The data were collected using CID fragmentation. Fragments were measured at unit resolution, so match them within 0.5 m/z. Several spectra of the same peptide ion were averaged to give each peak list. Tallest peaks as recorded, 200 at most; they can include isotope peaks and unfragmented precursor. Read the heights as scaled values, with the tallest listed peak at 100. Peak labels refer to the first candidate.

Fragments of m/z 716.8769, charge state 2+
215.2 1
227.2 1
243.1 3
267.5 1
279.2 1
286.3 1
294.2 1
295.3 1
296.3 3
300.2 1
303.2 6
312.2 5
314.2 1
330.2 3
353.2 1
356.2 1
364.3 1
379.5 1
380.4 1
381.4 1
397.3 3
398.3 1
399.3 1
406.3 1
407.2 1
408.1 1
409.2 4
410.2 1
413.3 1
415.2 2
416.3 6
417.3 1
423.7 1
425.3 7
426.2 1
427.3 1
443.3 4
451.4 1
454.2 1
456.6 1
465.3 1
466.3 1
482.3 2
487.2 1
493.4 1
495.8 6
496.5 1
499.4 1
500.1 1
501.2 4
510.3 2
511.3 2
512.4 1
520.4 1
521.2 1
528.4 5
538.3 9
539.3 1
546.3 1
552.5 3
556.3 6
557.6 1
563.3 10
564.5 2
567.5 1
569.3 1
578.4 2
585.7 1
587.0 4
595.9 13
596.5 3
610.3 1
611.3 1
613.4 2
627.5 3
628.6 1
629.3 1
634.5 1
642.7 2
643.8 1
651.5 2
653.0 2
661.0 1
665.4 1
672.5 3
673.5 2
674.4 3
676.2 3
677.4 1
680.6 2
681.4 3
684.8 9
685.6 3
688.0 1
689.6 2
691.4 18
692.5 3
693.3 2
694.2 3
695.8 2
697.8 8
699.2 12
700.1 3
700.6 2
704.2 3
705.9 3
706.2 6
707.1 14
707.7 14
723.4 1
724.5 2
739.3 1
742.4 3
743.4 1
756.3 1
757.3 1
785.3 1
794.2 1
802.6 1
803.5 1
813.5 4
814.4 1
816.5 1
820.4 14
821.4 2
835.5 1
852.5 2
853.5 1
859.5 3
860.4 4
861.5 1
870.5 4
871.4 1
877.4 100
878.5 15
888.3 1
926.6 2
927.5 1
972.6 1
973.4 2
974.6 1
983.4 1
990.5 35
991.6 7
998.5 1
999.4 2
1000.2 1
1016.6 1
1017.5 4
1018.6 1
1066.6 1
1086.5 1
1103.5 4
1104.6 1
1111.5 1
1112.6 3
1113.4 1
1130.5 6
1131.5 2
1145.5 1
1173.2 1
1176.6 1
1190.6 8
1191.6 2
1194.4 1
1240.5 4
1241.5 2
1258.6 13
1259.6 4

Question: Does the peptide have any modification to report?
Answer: Yes, the peptide bears oxidation on M9.

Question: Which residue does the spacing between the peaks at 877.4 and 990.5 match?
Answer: Between the peaks lies a gap of 113.1, matching leucine or isoleucine (L/I), for which the residue mass is 113.1.

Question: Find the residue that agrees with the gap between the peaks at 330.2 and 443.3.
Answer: Observed difference: 113.1. Matching residue: leucine or isoleucine (L/I). Residue mass: 113.1.

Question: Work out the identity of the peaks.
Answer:
m/z 303.2: y2
m/z 416.3: y3
m/z 563.3: y4
m/z 691.4: y5
m/z 820.4: y6
m/z 877.4: y7
m/z 990.5: y8
m/z 495.8: y8²⁺
m/z 1103.5: y9
m/z 1190.6: y10
m/z 595.9: y10²⁺
m/z 243.1: b2
m/z 330.2: b3
m/z 443.3: b4
m/z 556.3: b5
m/z 742.4: b7
m/z 870.5: b8
m/z 1017.5: b9
m/z 1130.5: b10
m/z 1258.6: b11
m/z 674.4: y5-NH3
m/z 859.5: y7-H2O
m/z 860.4: y7-NH3
m/z 312.2: b3-H2O
m/z 425.3: b4-H2O
m/z 538.3: b5-H2O
m/z 852.5: b8-H2O
m/z 999.4: b9-H2O
m/z 1112.6: b10-H2O
m/z 528.4: a5
m/z 707.7: p-H2O²⁺
m/z 417.3: y3 iso1
m/z 426.2: b4-H2O iso1
m/z 539.3: b5-H2O iso1
m/z 692.5: y5 iso1
m/z 743.4: b7 iso1
m/z 821.4: y6 iso1
m/z 853.5: b8-H2O iso1
m/z 861.5: y7-NH3 iso1
m/z 871.4: b8 iso1
m/z 878.5: y7 iso1
m/z 991.6: y8 iso1
m/z 1018.6: b9 iso1
m/z 1104.6: y9 iso1
m/z 1113.4: b10-H2O iso1
m/z 1131.5: b10 iso1
m/z 1191.6: y10 iso1
m/z 1259.6: b11 iso1

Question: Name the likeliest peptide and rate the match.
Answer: LESILGEQM(+15.99)LQR
Certainty: 0.99

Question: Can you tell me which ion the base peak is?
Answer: The peak at m/z 877.4 is assigned to y7, which represents the last 7 residues (GEQMLQR), charge 1+.

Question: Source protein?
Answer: Uncharacterized membrane protein C16E9.09c (SPBC16E9.09c, O14324), residues 155 to 166.

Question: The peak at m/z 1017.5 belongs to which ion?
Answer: The signal at m/z 1017.5 corresponds to b9, namely the first 9 residues (LESILGEQM), charge 1+.